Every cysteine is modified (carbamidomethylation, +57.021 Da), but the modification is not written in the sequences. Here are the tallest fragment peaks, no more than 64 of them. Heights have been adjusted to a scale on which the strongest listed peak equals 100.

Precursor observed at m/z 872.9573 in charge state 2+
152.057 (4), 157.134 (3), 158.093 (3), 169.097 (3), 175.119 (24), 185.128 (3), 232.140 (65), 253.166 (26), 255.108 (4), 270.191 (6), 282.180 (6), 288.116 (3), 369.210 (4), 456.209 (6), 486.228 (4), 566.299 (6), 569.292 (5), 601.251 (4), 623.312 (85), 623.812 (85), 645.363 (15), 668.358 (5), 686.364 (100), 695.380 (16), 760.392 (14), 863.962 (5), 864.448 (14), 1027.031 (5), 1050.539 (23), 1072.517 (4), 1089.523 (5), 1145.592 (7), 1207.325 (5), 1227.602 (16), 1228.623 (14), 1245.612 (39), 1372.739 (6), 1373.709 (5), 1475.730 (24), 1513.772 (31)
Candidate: LRPGAAEPGEIVHADGR
Posterior probability: 90%
Modifications: none
Molecular formula: C74H121N25O24
Bond coverage: 4 of 16
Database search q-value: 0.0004
Source protein: tRNA-specific 2-thiouridylase MnmA (mnmA, Q5LST9)
Location: 225-241
Neutral mass: 1743.900 Da
Order not fixed by the main ion series: L1-R2, P3-E7, P8-D15
Fragment ions: 175.12 -> y1 | 232.14 -> y2 | 1050.54 -> y10 | 1475.73 -> y15 | 270.19 -> b2 | 695.38 -> b7 | 1513.77 -> b15 | 158.09 -> y1-NH3 | 253.17 -> b2-NH3 | 863.96 -> precursor-H2O 2+ | 864.45 -> precursor-NH3 2+

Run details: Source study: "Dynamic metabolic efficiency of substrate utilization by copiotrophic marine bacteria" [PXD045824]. The study's record names Alteromonas macleodii and Ruegeria pomeroyi DSS-3. Sample conditions: strain: DSS-3; material: cells; medium: acetate. Proteins were digested with trypsin. Instrument | Orbitrap Fusion.